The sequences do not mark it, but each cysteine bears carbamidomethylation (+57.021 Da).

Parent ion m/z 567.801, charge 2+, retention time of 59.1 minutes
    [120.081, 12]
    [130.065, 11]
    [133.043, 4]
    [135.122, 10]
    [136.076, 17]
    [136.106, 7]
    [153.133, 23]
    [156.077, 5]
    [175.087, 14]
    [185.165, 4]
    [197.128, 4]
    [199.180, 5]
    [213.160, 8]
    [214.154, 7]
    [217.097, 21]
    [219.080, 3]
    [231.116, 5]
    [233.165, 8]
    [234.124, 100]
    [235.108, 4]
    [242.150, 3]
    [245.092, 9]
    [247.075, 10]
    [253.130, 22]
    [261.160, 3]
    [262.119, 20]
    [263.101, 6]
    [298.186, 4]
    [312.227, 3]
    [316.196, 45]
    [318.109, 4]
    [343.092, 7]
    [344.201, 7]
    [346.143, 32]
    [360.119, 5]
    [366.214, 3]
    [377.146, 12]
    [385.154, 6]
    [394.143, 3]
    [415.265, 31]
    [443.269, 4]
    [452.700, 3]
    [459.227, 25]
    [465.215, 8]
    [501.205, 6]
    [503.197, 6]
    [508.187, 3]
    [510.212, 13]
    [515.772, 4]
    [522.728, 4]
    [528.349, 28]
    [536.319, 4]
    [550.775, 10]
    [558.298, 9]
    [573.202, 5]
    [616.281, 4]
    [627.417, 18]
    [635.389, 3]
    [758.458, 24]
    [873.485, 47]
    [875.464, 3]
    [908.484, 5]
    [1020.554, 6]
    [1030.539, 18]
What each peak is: {"234.124": "a2", "873.485": "y7", "316.196": "y2", "346.143": "int DMV", "415.265": "y3", "528.349": "y4", "459.227": "int DMVI", "758.458": "y6", "153.133": "y1", "262.119": "b2", "627.417": "y5", "136.076": "immonium Y", "120.081": "immonium F", "377.146": "b3", "247.075": "int DM", "135.122": "y1-H2O", "245.092": "b2-NH3", "213.160": "int VI", "136.106": "y1-NH3", "344.201": "int MVI", "263.101": "int FD", "1020.554": "y8", "231.116": "int MV", "360.119": "b3-NH3", "298.186": "y2-H2O", "443.269": "int MVIV", "235.108": "int FD-CO", "185.165": "int VI-CO", "219.080": "int DM-CO", "312.227": "int VIV", "508.187": "b4", "394.143": "int FDM"}
Assignment: NFDMVIVYK(+6)
Assignment confidence: firm, 99%
Mods: a heavy SILAC label on K9; Molecular formula: C47[13C]6H81N11O14S; Calculated monoisotopic mass: 1133.5886 Da; Cleavages seen: 8 of 8; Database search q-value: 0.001; Source protein: FACT complex subunit SPT16 (SUPT16H, Q9Y5B9); Residues: 854-862; Protein's organism: Homo sapiens; Residues the ladder does not order: none

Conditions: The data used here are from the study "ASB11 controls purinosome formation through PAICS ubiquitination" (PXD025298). Material from Homo sapiens was analysed. The enzyme used for digestion was trypsin. For these spectra the fragmentation method was HCD.